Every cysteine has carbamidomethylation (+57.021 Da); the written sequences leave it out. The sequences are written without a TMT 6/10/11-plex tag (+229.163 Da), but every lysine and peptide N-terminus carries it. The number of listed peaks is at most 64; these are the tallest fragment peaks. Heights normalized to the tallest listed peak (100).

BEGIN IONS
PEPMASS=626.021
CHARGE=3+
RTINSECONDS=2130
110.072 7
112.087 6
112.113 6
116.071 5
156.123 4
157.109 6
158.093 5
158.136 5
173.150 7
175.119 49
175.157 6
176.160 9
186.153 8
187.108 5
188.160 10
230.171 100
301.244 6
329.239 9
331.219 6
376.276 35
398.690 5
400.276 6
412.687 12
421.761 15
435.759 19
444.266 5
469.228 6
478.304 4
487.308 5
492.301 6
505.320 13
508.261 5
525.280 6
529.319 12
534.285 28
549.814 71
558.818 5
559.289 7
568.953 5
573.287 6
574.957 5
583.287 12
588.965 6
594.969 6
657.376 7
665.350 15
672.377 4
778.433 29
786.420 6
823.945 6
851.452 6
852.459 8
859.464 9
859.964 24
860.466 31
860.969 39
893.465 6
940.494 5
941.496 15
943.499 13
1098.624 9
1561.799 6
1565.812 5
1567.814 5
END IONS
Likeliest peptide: GD[Dehydrated]KELDLCEK
How sure: 75%
Other possibilities: GDKE[Dehydrated]LDLCEK 15%
Positional isomers that this scan does not fully resolve.
Protein: Titin (Ttn, A2ASS6); Residues: 30873-30882; Protein's organism: Mus musculus
Ions assigned under the best match: y(1) (376.28), y(2) (505.32), y(3) (665.35), y(4) (778.43), y(5) (893.47), b(4)^2 (435.76), b(5)^2 (492.30), b(6) (1098.62), b(6)^2 (549.81), y(2)-H2O (487.31), y(7)-H2O^2 (559.29), whole tag (230.17)

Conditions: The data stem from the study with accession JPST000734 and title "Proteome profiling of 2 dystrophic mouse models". Derived from Mus musculus. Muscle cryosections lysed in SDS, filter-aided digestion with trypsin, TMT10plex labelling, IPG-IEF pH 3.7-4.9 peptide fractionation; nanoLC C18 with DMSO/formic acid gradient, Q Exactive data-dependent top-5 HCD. Experimental condition: strain: C57BL/6 background; material: tibialis anterior muscle; health: mixed: healthy and Duchenne muscular dystrophy models; multiplexed genotypes: wild type, mdx, mdx52 (3 mice each); fraction: IEF fraction 40. Digestion: trypsin. Fragmentation: HCD; instrument: Q Exactive.